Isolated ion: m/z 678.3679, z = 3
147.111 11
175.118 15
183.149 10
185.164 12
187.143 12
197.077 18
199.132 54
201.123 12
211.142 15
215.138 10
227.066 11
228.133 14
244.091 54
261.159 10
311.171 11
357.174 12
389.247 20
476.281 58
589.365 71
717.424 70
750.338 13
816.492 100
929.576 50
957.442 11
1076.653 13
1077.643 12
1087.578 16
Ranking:
* DQLDSIGDLFIVQLSTIR, 99%
Elemental formula: C90H149N23O30; Error: -1.1 ppm; Matched intensity: 76%; Cleavages seen: 10 of 17; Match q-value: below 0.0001; Source protein: tRNA (32-2'-O)-methyltransferase regulator TRM732 (TRM732, Q03496); Protein positions: 684-701; Taxon: Saccharomyces cerevisiae; Observed mass: 2032.082 Da; Order not fixed by the main ion series: D1-Q2, D4-L9, T16-I17
Fragment annotation:
y7 816.492
y5 589.365
y6 717.424
y4 476.281
b2 244.091
y8 929.576
y3 389.247
y1 175.118
int VQ 228.133
y9 1076.653
int TI-CO 187.143
b3 357.174
int SI 201.123
b9 957.442
b2-NH3 227.066
int TI 215.138
int LF 261.159

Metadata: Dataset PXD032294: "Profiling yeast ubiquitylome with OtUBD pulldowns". The sample was sourced from Saccharomyces cerevisiae. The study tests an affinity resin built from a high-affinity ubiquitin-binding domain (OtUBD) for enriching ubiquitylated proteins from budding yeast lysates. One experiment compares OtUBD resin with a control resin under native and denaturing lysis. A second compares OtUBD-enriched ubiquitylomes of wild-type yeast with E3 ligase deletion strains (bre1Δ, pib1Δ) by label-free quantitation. Peptides were generated by digestion with trypsin. The instrument used was Q Exactive.